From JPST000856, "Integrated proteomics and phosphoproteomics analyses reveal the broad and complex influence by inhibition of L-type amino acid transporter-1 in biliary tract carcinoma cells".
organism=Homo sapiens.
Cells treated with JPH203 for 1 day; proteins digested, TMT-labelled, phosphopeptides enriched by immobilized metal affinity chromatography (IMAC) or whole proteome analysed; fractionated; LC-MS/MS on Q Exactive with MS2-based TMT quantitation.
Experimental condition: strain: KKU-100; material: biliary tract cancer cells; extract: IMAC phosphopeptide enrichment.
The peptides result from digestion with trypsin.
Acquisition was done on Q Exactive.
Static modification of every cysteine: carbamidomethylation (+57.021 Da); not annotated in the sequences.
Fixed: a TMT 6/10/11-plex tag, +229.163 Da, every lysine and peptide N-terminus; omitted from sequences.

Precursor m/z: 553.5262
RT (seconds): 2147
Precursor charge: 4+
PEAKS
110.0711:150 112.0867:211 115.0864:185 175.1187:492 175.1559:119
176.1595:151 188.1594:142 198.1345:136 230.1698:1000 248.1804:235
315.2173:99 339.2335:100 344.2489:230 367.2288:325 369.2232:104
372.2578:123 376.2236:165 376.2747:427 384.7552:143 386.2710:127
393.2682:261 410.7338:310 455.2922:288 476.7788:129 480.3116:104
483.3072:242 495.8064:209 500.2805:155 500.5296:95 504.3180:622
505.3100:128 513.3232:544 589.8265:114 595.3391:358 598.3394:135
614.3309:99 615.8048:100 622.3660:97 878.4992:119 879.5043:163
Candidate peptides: {"HLDRS(ph)PES(ph)DRPRK": "high"}
Modifications: phosphorylation on S5 and phosphorylation on S8; Calculated mass: 2210.0764 Da; Precursor mass error: -0.3 ppm; Share of listed intensity explained: 42%; Bond coverage: 7 of 12; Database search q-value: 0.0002; Taxon: Homo sapiens; Neutral mass: 2210.076 Da
Labelled peaks: 110.0711 imm(H) | 112.0867 imm(R-NH3) | 230.1698 whole tag | 315.2173 y3++ | 339.2335 a1+ | 367.2288 b1+ | 376.2236 b4++ | 376.2747 y1+ | 384.7552 y4-NH3++ | 393.2682 y4++ | 410.7338 b5-H3PO4++ | 480.3116 b2+ | 595.3391 b3+ | 598.3394 y8-H3PO4++